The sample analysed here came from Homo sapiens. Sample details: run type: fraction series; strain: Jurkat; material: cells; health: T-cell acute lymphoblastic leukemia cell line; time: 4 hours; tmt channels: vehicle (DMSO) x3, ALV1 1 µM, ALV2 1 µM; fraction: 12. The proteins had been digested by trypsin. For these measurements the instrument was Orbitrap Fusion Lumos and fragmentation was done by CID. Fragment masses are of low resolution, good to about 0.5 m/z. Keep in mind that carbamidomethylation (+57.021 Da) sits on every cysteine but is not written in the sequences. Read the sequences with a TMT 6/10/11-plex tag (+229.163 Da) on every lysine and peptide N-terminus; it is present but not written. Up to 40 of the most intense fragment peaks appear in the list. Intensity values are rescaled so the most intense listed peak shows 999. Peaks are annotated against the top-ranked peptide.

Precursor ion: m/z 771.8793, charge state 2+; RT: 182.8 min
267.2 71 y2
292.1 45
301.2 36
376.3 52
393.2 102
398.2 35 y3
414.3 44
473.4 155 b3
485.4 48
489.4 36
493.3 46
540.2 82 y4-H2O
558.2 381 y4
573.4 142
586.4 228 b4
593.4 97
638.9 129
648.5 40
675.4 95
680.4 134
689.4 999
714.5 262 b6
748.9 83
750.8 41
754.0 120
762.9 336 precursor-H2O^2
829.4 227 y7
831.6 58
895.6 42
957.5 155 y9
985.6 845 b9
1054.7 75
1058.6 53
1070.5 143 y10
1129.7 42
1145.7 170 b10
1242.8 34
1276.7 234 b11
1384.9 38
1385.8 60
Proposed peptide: SGVLGADGVCMTF (secure)
Error: +1.3 ppm
Matched intensity: 55%
Cleavages seen: 6 of 12
Protein match: Integrator complex subunit 3 (INTS3, Q68E01)
Protein positions: 155-167
Protein's organism: Homo sapiens
Measured neutral mass: 1541.744 Da
Cleavage: one end was not made by the enzyme
Order not fixed by the main ion series: S1-V3, G5-A6, D7-V9, T12-F13